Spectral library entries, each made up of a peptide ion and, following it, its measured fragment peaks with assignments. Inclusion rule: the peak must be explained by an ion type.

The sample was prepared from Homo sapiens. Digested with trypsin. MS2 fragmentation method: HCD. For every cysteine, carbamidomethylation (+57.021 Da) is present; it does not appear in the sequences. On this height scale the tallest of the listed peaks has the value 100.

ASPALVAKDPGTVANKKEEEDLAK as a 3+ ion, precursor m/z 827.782
129.102	39	y1-H2O
130.086	12	y1-NH3
141.102	16	int. PA-CO
147.113	23	y1
169.097	41	int. PA
200.140	14	y2-H2O
218.150	24	y2
238.119	20	b3-H2O
256.129	22	b3
282.181	51	int. PAL
299.172	12	a4
315.166	11	int. AKD
327.167	43	b4
331.234	22	y3
369.213	10	int. SPAL
381.250	19	int. PALV
412.256	11	a5
414.235	19	int. VAKD
422.240	8	b5-H2O
440.250	39	b5
446.261	9	y4
452.287	13	int. PALVA
521.309	7	b6-H2O
539.319	16	b6
704.347	8	y6
775.089	34	y22³⁺
805.924	10	y15-H2O²⁺
806.420	17	y15-NH3²⁺
814.929	100	y15²⁺
833.388	16	y7
853.478	15	b9
863.937	9	y16-NH3²⁺
872.440	17	y16²⁺
936.490	17	y17²⁺
961.484	26	y8
972.008	31	y18²⁺
972.510	40	y18²⁺ iso1
1021.543	27	y19²⁺
1078.085	8	y20²⁺
1089.578	10	y9
1203.622	10	y10
1274.660	13	y11
1628.851	14	y15
How sure: confident, 99%

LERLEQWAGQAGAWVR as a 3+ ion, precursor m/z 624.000
129.066	7	int. AG
159.091	57	imm. W
175.118	48	y1
186.087	10	int. GQ
215.139	9	a2
257.125	12	int. AGQ
399.236	11	b3
460.266	13	y3
469.242	9	b7-H2O²⁺
513.777	8	b8²⁺
514.273	11	y4-NH3
588.325	100	y5
641.360	14	b5
659.360	88	y6
769.424	52	b6
787.415	10	y7
827.410	10	y8-NH3
844.450	74	y8
915.475	26	y9
955.489	9	b7
How sure: fairly confident, 90%

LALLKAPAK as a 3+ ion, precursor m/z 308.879
129.102	100	y1-H2O
130.086	39	y1-NH3
147.112	54	y1
157.133	68	a2
158.105	5	y3²⁺
185.128	35	b2
201.123	10	y2-NH3
218.149	13	y2
297.191	7	y3-H2O
298.211	5	b3
314.212	8	y6²⁺
315.202	51	y3
368.228	7	y4-H2O
370.754	7	y7²⁺
386.239	31	y4
406.273	11	y8²⁺
426.306	6	int. ALLK
514.333	27	y5
627.417	26	y6
How sure: confident, 99%

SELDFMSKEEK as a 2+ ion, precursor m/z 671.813
102.055	5	imm. E
120.081	10	imm. F
129.102	22	y1-H2O
130.086	10	y1-NH3
147.113	18	y1
189.087	55	a2
201.123	7	int. LD-CO
216.134	5	int. SK
217.081	100	b2
229.118	8	int. LD
258.144	12	y2-H2O
259.092	3	int. EE
276.155	14	y2
312.155	3	b3-H2O
330.165	12	b3
376.186	5	y6²⁺
387.186	7	y3-H2O
405.197	6	y3
427.181	3	b4-H2O
445.192	12	b4
449.720	8	y7²⁺
507.232	7	y8²⁺
533.292	5	y4
554.770	3	y9-H2O²⁺
563.775	26	y9²⁺
592.260	4	b5
619.291	4	y10-H2O²⁺
620.324	20	y5
628.296	4	y10²⁺
662.808	4	p-H2O²⁺
751.364	22	y6
898.432	27	y7
995.448	3	y8-H2O
1013.459	38	y8
1067.468	4	b9
1126.543	20	y9
1196.512	3	b10
How sure: confident, 99%

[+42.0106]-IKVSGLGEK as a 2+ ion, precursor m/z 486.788
128.107	19	a1
129.102	18	y1-H2O
130.086	3	y1-NH3
147.113	8	y1
171.113	44	int. GL
258.146	2	y2-H2O
266.187	12	b2-H2O
267.171	6	b2-NH3
276.156	3	y2
284.197	9	b2
333.177	7	y3
383.264	5	b3
400.732	3	y8-NH3²⁺
409.242	5	y8²⁺
477.785	12	p-H2O²⁺
503.281	7	y5
590.314	35	y6
671.368	4	y7-H2O
689.382	100	y7
817.479	11	y8
How sure: confident, 99%